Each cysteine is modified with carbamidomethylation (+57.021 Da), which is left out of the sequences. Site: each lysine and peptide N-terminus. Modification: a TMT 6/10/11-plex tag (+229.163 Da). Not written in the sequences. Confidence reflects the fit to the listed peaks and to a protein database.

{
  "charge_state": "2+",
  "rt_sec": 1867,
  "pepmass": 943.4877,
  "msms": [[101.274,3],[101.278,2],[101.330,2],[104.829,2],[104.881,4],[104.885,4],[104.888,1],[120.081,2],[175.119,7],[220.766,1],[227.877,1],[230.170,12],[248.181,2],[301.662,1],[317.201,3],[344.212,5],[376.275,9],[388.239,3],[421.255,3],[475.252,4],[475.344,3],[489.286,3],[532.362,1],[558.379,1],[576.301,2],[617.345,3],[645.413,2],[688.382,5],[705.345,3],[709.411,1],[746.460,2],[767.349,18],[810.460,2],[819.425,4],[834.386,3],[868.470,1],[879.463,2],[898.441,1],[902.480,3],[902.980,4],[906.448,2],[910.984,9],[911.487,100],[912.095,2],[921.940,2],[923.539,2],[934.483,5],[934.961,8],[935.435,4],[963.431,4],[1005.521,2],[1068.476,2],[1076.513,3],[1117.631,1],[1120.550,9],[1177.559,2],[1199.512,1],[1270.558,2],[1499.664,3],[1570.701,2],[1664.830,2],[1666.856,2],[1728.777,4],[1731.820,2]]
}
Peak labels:
230.170: cleaved tag
344.212: b1
376.275: y1
475.252: b2
475.344: y2
558.379: y3-CH4SO
576.301: b3
645.413: y4-CH4SO
705.345: b4
709.411: y4
746.460: y5-CH4SO
810.460: y5
834.386: b5
911.487: parent-CH4SO(2+)
923.539: y6
934.483: parent-H2O(2+)
935.435: a6
963.431: b6
1076.513: b7
1117.631: y8-CH4SO
1177.559: b8
Interpretation: NMTEEEITSM(+15.99)VK
Conf.: 0.99
Other contenders: none in contention
PTMs: oxidation on M10; Precursor mass error: +1.6 ppm; Intensity explained: 54%; Bonds covered: 10 of 11; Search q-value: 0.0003; Protein: Transcriptional regulator (DQK91_08620, A0A6P1ZL39); Position in protein: 20-31

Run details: The material is from Oceanidesulfovibrio marinus. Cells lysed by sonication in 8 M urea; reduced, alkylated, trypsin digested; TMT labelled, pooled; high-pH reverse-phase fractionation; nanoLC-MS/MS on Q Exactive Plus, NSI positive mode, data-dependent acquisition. Sample conditions: run type: fraction series; strain: CS1; material: cells. Protein digestion was performed with trypsin. Instrument used: Q Exactive Plus. Fragmentation used: HCD.